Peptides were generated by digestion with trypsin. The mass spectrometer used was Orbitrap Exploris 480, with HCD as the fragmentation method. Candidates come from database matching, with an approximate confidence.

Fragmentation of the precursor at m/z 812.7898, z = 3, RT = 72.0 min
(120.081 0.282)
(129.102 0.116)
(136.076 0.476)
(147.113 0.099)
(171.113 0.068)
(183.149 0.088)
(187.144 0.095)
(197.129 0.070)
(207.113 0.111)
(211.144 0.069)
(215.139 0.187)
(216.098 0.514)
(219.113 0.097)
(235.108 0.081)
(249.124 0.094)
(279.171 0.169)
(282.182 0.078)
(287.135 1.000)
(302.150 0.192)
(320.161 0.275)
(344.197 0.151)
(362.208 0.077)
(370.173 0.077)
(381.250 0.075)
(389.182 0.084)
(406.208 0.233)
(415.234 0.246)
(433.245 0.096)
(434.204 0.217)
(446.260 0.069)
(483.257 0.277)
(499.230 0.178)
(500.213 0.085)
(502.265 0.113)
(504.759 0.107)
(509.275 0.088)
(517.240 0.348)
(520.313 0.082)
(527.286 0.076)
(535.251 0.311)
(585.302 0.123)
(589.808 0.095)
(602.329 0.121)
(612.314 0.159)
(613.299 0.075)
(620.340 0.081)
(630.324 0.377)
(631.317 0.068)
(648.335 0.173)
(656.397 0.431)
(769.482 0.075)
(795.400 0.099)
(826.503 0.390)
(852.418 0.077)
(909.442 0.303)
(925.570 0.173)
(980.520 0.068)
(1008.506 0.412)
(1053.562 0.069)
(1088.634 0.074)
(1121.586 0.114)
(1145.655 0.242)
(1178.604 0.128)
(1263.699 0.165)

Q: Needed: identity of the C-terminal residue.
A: K (lysine).

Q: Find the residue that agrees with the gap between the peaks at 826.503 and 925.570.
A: For a gap of 99.067, the match is valine (V), with residue mass 99.068.

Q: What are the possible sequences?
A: LQDHSATVGVIGLGYVGLPLAVEK
Confidence in the match: 0.99

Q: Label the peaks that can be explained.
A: y_1 at 147.113, y_4 at 446.260, y_6 at 656.397, y_7 at 769.482, y_8 at 826.503, y_9 at 925.570, y_10 at 1088.634, y_11 at 1145.655, b_8 at 852.418, b_9 at 909.442, b_10 at 1008.506, b_10++ at 504.759, b_11 at 1121.586, b_12 at 1178.604, b_12++ at 589.808, y_1-H2O at 129.102, a_10 at 980.520, int PLA at 282.182, int GYV at 320.161, int GLPL at 381.250, int LGYV at 433.245, imm Y at 136.076

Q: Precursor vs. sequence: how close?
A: Error in ppm: +2.1 (calculated m/z 812.7881).